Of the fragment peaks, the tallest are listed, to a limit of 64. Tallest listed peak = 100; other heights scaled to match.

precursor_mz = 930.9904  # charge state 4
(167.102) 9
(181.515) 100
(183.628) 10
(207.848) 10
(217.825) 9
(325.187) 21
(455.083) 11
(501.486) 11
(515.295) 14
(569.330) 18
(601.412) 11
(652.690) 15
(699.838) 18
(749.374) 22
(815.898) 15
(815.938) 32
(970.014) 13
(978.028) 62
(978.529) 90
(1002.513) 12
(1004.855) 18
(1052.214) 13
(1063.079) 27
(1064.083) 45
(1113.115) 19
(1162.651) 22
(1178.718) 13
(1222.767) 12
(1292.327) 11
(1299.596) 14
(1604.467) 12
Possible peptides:
1) QVLEVAAGQGC[Carbamidomethyl]DAVVVGIPVQPGGNIVKPHTDSPVGR: about even
Peak labels: internal PVQ 325.187; y5 515.295; b5 569.330; y16 2+ 815.938; y19 2+ 978.028; y19 2+ isotope 978.529; y21 2+ 1063.079; b13 1299.596

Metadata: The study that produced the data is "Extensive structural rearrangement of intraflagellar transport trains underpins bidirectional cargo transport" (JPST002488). Biological source: Chlamydomonas reinhardtii. The sample: strain: CC-4422 (dhc1b-3, mt+); genotype: dhc1b-3 temperature-sensitive dynein-2 heavy chain mutant; material: cilia; treatment: 34 °C for 10 hours, in situ DSSO cross-linking; medium: Tris-acetate-phosphate (TAP); extract: DSSO cross-linked peptides, size exclusion chromatography fraction; fraction: SEC B2. The proteins underwent trypsin digestion. What were the spectra measured on? Orbitrap Eclipse.